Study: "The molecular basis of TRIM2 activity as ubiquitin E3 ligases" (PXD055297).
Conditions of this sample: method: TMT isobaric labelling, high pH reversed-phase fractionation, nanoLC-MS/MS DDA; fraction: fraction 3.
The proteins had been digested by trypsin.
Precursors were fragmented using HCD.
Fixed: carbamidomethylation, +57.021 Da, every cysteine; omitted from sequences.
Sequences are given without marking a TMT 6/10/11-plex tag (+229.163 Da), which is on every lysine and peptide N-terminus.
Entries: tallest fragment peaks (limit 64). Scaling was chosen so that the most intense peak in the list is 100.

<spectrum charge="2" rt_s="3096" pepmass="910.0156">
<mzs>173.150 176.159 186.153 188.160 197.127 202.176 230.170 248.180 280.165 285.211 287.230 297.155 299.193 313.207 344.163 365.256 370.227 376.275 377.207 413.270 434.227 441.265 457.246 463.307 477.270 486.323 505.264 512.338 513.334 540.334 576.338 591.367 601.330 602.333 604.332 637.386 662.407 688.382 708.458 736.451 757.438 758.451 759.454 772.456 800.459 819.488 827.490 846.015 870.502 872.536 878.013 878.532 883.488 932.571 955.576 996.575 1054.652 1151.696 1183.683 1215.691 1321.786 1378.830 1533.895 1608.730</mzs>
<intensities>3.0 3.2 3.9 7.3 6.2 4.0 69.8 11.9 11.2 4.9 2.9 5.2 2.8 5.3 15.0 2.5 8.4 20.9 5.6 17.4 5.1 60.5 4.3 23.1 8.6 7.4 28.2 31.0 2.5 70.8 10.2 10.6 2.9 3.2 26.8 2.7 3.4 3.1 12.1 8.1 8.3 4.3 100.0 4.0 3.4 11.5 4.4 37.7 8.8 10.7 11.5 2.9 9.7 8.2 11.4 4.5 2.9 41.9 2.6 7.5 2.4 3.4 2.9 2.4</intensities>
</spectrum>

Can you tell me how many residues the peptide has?
Its length is 13 residues.

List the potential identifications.
M[Oxidation]GAVPVM[Oxidation]IPAQSK - 0.99

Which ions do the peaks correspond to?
[(230.170, "cleaved tag"), (297.155, "internal PAQ"), (344.163, "internal PVM[Oxidation]"), (370.227, "b2-CH4SO"), (376.275, "y1"), (377.207, "b1"), (434.227, "b2"), (441.265, "b3-CH4SO"), (457.246, "internal PVM[Oxidation]I"), (463.307, "y2"), (477.270, "a3"), (505.264, "b3"), (540.334, "b4-CH4SO"), (576.338, "a4"), (591.367, "y3"), (604.332, "b4"), (637.386, "b5-CH4SO"), (662.407, "y4"), (736.451, "b6-CH4SO"), (759.454, "y5"), (772.456, "a6"), (800.459, "b6"), (872.536, "y6"), (878.013, "prec-CH4SO++"), (883.488, "b7-CH4SO"), (955.576, "y7-CH4SO"), (996.575, "b8-CH4SO"), (1054.652, "y8-CH4SO"), (1151.696, "y9-CH4SO"), (1215.691, "y9"), (1378.830, "y12-CH4SO")]

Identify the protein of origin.
Coxsackievirus and adenovirus receptor homolog (Cxadr, P97792, Mus musculus), residues 348 to 360.